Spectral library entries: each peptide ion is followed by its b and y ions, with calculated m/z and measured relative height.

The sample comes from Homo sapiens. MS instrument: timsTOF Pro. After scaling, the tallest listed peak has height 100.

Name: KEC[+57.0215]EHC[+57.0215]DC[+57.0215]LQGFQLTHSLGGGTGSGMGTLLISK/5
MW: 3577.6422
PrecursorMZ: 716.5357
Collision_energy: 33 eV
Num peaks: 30
234.145 80 y2
347.229 47 y3
422.657 94 b6++
431.757 80 y8++
460.313 41 y4
480.171 66 b7++
547.218 48 b4
560.186 83 b8++
573.397 100 y5
616.728 36 b9++
674.445 79 y6
680.758 91 b10++
709.268 67 b11++
731.466 91 y7
782.802 23 b12++
846.832 45 b13++
862.507 10 y8
919.528 68 y9
953.898 38 b15++
959.335 10 b7
1006.560 68 y10
1022.427 34 b16++
1063.582 32 y11
1122.485 10 b18++
1208.017 54 b21++
1232.449 10 b9
1258.541 63 b22++
1287.052 46 b23++
1360.508 28 b10
1417.529 39 b11

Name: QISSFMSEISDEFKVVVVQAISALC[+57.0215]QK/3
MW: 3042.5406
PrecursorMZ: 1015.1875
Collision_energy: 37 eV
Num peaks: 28
435.202 11 y3
509.771 100 y9++
548.286 63 y4
559.305 66 y10++
608.840 63 y11++
619.323 39 y5
706.355 39 y6
819.439 51 y7
890.476 67 y8
914.445 57 b16++
1011.040 73 y18++
1013.514 46 b18++
1018.535 59 y9
1067.583 62 y19++
1113.062 96 b20++
1117.603 43 y10
1169.604 48 b21++
1175.620 58 y21++
1213.120 73 b22++
1225.541 44 b11
1305.180 11 b24++
1314.674 86 y23++
1315.740 62 y12
1354.583 11 b12
1358.190 14 y24++
1385.196 16 b25++
1401.706 94 y25++
1414.809 42 y13

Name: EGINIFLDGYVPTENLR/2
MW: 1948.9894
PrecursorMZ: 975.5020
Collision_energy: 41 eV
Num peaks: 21
288.203 14 y2
402.246 36 y3
414.198 30 b4
527.282 37 b5
531.289 14 y4
632.336 17 y5
674.351 14 b6
729.389 100 y6
787.435 24 b7
828.457 24 y7
902.462 17 b8
959.483 41 b9
991.521 21 y8
1048.542 20 y9
1122.547 42 b10
1163.569 47 y10
1221.615 27 b11
1276.653 14 y11
1423.722 14 y12
1536.806 21 y13
1650.849 25 y14